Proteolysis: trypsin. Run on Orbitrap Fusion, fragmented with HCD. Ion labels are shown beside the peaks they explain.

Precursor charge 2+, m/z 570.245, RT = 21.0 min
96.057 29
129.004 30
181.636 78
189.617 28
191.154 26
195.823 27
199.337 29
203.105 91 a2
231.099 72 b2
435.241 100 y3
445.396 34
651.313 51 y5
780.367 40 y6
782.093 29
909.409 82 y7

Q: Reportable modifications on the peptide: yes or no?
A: No, there is none to report.

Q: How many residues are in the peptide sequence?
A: Peptide length = 9 residues.

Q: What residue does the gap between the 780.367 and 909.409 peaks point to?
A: The spacing comes out at 129.042. That corresponds to glutamate (E), residue mass 129.043.

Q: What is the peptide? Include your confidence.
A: TEEETDPYR (high)